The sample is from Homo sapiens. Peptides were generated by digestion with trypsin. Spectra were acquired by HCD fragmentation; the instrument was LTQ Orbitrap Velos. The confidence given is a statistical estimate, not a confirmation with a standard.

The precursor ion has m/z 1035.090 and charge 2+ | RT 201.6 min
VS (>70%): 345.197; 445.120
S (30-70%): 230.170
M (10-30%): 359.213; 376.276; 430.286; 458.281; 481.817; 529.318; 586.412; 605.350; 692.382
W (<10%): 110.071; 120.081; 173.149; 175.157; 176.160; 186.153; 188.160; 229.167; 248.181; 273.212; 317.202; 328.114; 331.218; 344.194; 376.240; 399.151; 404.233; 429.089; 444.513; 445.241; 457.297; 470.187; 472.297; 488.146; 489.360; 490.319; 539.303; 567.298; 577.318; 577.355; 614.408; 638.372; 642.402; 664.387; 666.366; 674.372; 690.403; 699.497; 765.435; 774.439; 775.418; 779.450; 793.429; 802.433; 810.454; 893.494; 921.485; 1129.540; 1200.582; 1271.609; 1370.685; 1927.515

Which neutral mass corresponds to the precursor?
Using (m/z − 1.00728) × 2, the mass is 2068.165 Da.

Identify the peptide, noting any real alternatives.
[+229.1629]-ELGIC[+57.0215]PDDAAVIPIK[+229.1629] 0.99

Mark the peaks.
m/z 230.170: tag ion
m/z 331.218: a(1)
m/z 359.213: b(1)
m/z 376.276: y(1)
m/z 472.297: b(2)
m/z 489.360: y(2)
m/z 529.318: b(3)
m/z 586.412: y(3)
m/z 614.408: a(4)
m/z 642.402: b(4)
m/z 699.497: y(4)
m/z 774.439: a(5)
m/z 802.433: b(5)
m/z 1129.540: b(8)
m/z 1200.582: b(9)
m/z 1271.609: b(10)
m/z 1370.685: b(11)

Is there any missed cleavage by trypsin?
Missed cleavages: none.

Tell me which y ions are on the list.
y1, y2, y3 and y4.

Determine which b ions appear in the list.
b1, b2, b3, b4, b5, b8, b9, b10 and b11.

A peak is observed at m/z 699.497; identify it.
m/z 699.497 is assigned as y(4), that is, the last 4 residues (IPIK), charge 1+.